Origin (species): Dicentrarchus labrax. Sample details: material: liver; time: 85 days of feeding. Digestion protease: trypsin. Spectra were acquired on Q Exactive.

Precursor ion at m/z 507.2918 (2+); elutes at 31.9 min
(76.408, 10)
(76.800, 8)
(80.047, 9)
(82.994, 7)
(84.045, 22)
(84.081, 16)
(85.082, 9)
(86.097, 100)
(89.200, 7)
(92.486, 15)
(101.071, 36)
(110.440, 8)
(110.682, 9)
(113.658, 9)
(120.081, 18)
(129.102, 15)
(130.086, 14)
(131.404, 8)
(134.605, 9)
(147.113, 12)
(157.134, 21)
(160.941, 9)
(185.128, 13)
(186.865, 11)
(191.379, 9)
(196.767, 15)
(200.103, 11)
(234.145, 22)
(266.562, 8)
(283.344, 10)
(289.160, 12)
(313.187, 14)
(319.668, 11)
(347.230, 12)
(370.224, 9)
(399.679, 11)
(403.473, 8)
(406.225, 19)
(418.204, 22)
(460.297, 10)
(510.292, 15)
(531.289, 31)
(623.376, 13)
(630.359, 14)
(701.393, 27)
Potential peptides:
- IAQAVLENR: 0.99
Modifications: none; Chemical formula: C43H76N14O14; Precursor error: +2.5 ppm; Intensity explained: 47%; Bonds covered: 6 of 8; Protein: Complex I assembly factor ACAD9, mitochondrial (acad9, A0A8C4E509); Species: Dicentrarchus labrax; Neutral mass: 1012.569 Da; Order not fixed by the main ion series: I1-A2, N8-R9
Matched peaks: 84.045 -> E-H2O immonium, 86.097 -> L/I immonium, 101.071 -> Q immonium, 157.134 -> a2+, 185.128 -> b2+, 289.160 -> y2+, 313.187 -> b3+, 406.225 -> y7-H2O++, 418.204 -> y3+, 531.289 -> y4+, 630.359 -> y5+, 701.393 -> y6+